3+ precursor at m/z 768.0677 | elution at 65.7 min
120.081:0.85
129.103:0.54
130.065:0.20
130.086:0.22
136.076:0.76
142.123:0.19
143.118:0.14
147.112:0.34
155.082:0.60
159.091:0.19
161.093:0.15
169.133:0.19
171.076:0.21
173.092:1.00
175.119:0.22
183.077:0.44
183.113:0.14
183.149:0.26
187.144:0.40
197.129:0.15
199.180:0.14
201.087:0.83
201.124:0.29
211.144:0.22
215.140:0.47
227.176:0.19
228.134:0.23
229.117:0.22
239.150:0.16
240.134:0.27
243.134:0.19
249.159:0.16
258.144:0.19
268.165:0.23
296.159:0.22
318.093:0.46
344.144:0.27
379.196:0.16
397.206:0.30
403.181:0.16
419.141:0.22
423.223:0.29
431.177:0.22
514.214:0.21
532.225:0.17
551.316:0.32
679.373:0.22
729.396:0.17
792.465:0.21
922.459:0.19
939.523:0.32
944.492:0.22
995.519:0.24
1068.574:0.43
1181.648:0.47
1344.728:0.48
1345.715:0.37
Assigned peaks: y1 at 147.112; y3 at 423.223; y4 at 551.316; y5 at 679.373; y6 at 792.465; y7 at 939.523; y8 at 1068.574; y9 at 1181.648; y10 at 1344.728; y11++ at 729.396; y15++ at 944.492; b2 at 201.087; y1-H2O at 129.103; y1-NH3 at 130.086; y2-H2O at 258.144; b2-H2O at 183.077; b3-H2O at 296.159; b4-H2O at 397.206; a2 at 173.092; internal LT-CO at 187.144; internal LT-H2O at 197.129; internal LL-CO at 199.180; internal DL-CO at 201.124; internal LT at 215.140; internal LL at 227.176; internal DL at 229.117; internal LE at 243.134; internal SDD at 318.093; internal DDL at 344.144; internal TSDD at 419.141; internal SDDL at 431.177; immonium F at 120.081; immonium Y at 136.076
ID: EALTSDDLLYLEFLQKFEK
Probability correct: 99%
Alternatives: nothing close
Mods: none
Molecular formula: C107H164N22O34
Calculated monoisotopic mass: 2301.1780 Da
Bond coverage: 12 of 18
Protein: V-type proton ATPase subunit B, brain isoform (Atp6v1b2, P62814)
Taxon: Mus musculus
Precursor neutral mass: 2301.181 Da
Order taken from the database: E1-A2, L3-T4, S5-L8, F17-E18

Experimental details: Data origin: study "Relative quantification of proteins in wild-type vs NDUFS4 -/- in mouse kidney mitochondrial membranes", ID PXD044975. Organism: Mus musculus. Kidney mitochondrial membranes (20 µg) digested with trypsin in 0.5% deoxycholate for 48 h; deoxycholate removed by ethyl acetate extraction; nano C18 reverse-phase LC, 84 min gradient; Q Exactive Plus, HCD top-10 DDA, label-free. The sample: material: kidney mitochondrial membranes; genotype: wild type; health: healthy; time: age 4-5 weeks. For digestion, trypsin was used. Fragmentation used: HCD.